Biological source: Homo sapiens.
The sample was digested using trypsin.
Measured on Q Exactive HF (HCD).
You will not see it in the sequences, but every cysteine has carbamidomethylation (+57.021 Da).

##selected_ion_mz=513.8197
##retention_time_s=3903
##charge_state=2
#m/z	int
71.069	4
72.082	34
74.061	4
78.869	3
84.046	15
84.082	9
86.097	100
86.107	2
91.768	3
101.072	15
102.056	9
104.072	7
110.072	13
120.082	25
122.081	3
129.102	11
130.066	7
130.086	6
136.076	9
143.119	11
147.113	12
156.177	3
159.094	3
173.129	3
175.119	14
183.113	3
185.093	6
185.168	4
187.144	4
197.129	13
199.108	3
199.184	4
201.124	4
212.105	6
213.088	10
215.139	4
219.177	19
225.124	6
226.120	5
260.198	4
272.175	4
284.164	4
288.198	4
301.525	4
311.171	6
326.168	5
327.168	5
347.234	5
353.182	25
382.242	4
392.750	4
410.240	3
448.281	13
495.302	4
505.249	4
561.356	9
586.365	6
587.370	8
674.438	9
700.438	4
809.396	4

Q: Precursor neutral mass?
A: Subtract 1.00728 from the m/z and multiply the result by 2: 1025.625 Da.

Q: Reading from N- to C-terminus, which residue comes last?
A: It is lysine (K).

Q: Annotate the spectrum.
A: {"y(1) +K": 147.11, "y(2) +L": 260.20, "y(3) +S": 347.23, "y(4) +T": 448.28, "y(5) +I": 561.36, "y(6) +L": 674.44, "b(2) +[Gln->pyro-Glu]-QL": 225.12, "b(3) +Q": 353.18, "y(1)-H2O": 129.10, "y(1)-NH3": 130.09, "y(5)-H2O++": 272.18, "y(7)-H2O++": 392.75, "a(1)": 84.05, "a(2)": 197.13, "SL-CO internal": 173.13, "SL-H2O internal": 183.11, "IT-CO internal": 187.14, "SL internal": 201.12, "IT internal": 215.14, "immonium T": 74.06, "immonium K-NH3": 84.08, "immonium L/I": 86.10, "immonium Q": 101.07}

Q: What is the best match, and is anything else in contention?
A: [Gln->pyro-Glu]-QLQLITSLK, probability 99%

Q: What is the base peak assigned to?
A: m/z 86.097: immonium L/I, the immonium ion of leucine or isoleucine.

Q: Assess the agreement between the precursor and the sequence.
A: Taking 513.8133 as the calculated m/z, the error equals +12.4 ppm.